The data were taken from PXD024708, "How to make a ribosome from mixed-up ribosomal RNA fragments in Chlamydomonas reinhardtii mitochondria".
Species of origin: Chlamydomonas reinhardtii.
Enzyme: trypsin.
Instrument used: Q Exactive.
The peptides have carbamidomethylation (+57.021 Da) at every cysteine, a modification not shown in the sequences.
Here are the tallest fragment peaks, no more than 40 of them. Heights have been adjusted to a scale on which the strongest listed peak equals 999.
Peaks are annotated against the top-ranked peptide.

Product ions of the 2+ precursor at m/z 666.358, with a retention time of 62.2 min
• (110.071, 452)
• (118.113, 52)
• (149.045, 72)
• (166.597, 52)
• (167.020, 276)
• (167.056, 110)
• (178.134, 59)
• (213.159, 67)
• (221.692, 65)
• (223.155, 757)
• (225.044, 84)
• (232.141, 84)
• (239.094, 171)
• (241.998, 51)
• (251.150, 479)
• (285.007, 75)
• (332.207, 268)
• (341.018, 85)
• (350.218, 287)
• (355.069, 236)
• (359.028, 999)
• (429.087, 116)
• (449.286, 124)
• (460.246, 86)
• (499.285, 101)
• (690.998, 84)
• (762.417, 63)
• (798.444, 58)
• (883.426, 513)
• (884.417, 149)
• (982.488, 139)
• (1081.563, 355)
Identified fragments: 232.141 y2; 460.246 y4; 883.426 y8; 982.488 y9; 1081.563 y10; 251.150 b2; 350.218 b3; 449.286 b4; 332.207 b3-H2O; 223.155 a2; 213.159 IV internal; 110.071 H immonium
Proposed peptide: HIVVPNPDVEGR
Reliability: strong
Modified residues: none
Cleavages seen: 5 of 11
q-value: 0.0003
Organism: Chlamydomonas reinhardtii
Order not fixed by the main ion series: H1-I2, P5-D8, V9-E10, G11-R12